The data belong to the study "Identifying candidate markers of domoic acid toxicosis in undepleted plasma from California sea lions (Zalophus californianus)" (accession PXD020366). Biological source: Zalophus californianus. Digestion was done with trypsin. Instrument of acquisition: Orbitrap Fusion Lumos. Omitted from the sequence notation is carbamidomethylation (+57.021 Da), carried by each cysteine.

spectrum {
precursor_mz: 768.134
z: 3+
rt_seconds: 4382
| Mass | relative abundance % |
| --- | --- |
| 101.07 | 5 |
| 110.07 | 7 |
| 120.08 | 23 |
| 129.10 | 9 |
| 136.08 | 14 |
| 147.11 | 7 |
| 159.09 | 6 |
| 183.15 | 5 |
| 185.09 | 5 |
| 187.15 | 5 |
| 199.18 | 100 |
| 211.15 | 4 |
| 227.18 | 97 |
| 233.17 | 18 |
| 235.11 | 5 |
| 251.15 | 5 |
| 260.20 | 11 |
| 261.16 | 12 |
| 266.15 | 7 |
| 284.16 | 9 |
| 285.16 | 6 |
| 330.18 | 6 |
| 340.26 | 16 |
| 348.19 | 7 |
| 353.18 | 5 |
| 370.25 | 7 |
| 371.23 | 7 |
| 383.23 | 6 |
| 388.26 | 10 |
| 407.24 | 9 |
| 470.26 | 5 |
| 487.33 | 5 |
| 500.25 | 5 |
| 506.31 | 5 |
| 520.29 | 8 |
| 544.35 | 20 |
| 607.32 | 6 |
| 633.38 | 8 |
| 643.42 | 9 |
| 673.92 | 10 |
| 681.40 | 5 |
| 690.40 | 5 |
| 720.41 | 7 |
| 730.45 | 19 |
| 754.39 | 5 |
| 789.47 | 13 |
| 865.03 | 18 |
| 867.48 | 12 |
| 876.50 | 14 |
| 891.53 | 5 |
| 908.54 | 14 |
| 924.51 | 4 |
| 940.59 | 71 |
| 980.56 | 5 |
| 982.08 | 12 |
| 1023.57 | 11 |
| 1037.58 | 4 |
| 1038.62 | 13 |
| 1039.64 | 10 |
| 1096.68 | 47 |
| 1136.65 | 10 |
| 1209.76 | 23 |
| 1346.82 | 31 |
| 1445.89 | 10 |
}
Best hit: LLLFSPSVVHLGVPLSVGVQLK
Match probability: 0.99
Other contenders: none found
Monoisotopic mass: 2301.3824 Da
Matched intensity: 82%
Protein: Complement C4-B-like (LOC113927201, A0A6J2DQU4)
Species: Zalophus californianus
Residues whose order the peaks leave open: P6-V8, G12-V13, P14-L15
Interpreted peaks:
147.11 → y(1)
260.20 → y(2)
388.26 → y(3)
544.35 → y(5)
643.42 → y(6)
730.45 → y(7)
940.59 → y(9)
1096.68 → y(11)
1209.76 → y(12)
1346.82 → y(13)
673.92 → y(13)^2+
1445.89 → y(14)
865.03 → y(17)^2+
982.08 → y(19)^2+
1038.62 → y(20)^2+
227.18 → b(2)
340.26 → b(3)
487.33 → b(4)
908.54 → b(18)^2+
129.10 → y(1)-H2O
370.25 → y(3)-H2O
371.23 → y(3)-NH3
199.18 → a(2)
183.15 → int. PL-CO
185.09 → int. SP
211.15 → int. PL
233.17 → int. LF-CO
235.11 → int. FS
251.15 → int. HL
261.16 → int. LF
266.15 → int. PSV-H2O
284.16 → int. PSV
285.16 → int. GVQ
330.18 → int. LFS-H2O
348.19 → int. LFS
383.23 → int. PSVV
407.24 → int. VHLG
520.29 → int. PSVVH
633.38 → int. PSVVHL
101.07 → imm Q
110.07 → imm H
120.08 → imm F